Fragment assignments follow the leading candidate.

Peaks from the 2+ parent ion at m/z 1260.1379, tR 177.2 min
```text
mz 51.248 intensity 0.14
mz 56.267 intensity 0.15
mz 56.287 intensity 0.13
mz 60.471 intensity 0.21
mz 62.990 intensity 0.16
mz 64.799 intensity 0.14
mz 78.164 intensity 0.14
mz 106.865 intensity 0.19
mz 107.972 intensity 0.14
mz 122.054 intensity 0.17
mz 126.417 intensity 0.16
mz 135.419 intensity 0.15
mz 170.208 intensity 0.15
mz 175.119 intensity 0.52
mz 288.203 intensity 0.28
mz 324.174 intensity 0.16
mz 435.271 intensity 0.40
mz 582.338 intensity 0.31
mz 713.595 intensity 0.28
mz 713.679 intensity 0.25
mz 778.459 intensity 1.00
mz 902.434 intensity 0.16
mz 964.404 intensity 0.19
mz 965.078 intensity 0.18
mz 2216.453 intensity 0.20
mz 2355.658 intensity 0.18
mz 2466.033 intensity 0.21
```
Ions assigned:
- 175.119: y1 +R
- 288.203: y2 +I
- 435.271: y3 +F
- 582.338: y4 +F
- 778.459: y6 +PV
Peptide: IFTEEGNQDFVFNSIPVFFIR
Confidence: 90%
Next best: -
Modifications: none
Theoretical neutral mass: 2518.2533 Da
Precursor error: +3.2 ppm
Explained intensity: 40%
Backbone bonds with an ion: 5 of 20
From protein: Catalase (CNAG_05256, J9VJW0)
Location: 120-140
Residues the ladder does not order: I1-I15, P16-V17

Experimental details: Source organism: Cryptococcus neoformans VNI. Experimental condition: strain: clinical isolate 2807 (VNI); material: cytoplasmic protein extract of yeast cells; medium: minimal medium. Digestion: trypsin. The data come from Q Exactive HF.